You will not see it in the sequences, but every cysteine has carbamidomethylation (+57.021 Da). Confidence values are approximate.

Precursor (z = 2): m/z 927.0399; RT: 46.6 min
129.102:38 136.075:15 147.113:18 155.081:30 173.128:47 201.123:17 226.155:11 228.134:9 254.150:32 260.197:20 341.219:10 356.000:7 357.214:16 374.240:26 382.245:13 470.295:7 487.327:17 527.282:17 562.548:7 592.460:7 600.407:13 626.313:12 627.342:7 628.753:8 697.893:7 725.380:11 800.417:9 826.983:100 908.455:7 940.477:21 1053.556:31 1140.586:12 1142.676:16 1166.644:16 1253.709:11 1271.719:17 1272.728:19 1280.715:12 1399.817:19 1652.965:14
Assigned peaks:
m/z 129.102: y1-H2O
m/z 147.113: y1
m/z 155.081: int PG
m/z 173.128: a2
m/z 201.123: b2
m/z 228.134: int NI
m/z 254.150: int VPG
m/z 260.197: y2
m/z 341.219: int NII
m/z 357.214: y3-NH3
m/z 374.240: y3
m/z 382.245: int PGVK
m/z 470.295: y4-NH3
m/z 487.327: y4
m/z 600.407: y5
m/z 626.313: int PGVKED
m/z 627.342: b12++
m/z 826.983: y15++
m/z 1140.586: b11
m/z 1142.676: y10
m/z 1253.709: y11-H2O
m/z 1271.719: y11
m/z 1272.728: y11 13C
m/z 1399.817: y12
m/z 1652.965: y15
Match: TVPGVKEDVTNIILNLK
ID confidence: 99%
Modifications: none
Formula: C83H145N21O26
Precursor error: -0.9 ppm
Species: Prevotella intermedia
Neutral mass: 1852.065 Da
Cleavage: one end was not made by the enzyme

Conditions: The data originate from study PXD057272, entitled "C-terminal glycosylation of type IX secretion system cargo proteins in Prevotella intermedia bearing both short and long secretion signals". Sample: Prevotella intermedia ATCC 25611 = DSM 20706. Sample conditions: strain: ATCC 25611; medium: brain-heart infusion and tryptic soy broth with hemin, vitamin K and cysteine; time: 24 h growth. The enzyme used for digestion was trypsin. Note that the instrument was Orbitrap Fusion Lumos.